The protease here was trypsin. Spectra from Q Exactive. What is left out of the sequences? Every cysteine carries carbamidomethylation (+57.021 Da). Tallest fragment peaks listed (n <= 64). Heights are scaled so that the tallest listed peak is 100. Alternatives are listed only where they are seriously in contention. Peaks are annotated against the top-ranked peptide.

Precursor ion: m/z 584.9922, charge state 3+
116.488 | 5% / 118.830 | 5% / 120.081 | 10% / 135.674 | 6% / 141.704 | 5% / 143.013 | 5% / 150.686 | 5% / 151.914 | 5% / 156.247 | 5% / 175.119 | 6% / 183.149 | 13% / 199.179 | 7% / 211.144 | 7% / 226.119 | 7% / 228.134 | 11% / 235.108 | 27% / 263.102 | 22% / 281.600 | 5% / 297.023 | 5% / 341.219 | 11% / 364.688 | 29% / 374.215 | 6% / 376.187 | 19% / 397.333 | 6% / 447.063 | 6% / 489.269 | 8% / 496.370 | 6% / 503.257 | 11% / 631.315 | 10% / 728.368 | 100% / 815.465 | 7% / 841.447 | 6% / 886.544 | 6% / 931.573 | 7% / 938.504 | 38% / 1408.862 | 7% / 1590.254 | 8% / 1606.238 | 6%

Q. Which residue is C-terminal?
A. Arginine, written R.

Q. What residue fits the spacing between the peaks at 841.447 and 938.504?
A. The difference is 97.057, which corresponds to proline (P), residue mass 97.053.

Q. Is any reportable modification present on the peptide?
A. None.

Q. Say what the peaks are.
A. 175.119 y1, 374.215 y3, 503.257 y4, 631.315 y5, 728.368 y6, 364.688 y6^2, 841.447 y7, 938.504 y8, 263.102 b2, 376.187 b3, 489.269 b4, 815.465 b7, 235.108 a2, 183.149 int PI-CO, 211.144 int PI, 226.119 int PQ, 228.134 int LN, 341.219 int LLN, 120.081 imm(F)

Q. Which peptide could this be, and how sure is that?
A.
1. DFILLNVPIPQEQAR (99%)

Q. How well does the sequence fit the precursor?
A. The expected m/z is 584.9929, making the error -1.3 ppm.

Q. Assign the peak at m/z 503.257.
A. Identity of m/z 503.257: y4 - the last 4 residues (EQAR), charge 1+.

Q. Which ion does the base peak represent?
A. That's y6 at m/z 728.368, in other words the last 6 residues (PQEQAR), charge 1+.

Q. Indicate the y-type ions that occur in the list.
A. y1, y3, y4, y5, y6, y7 and y8.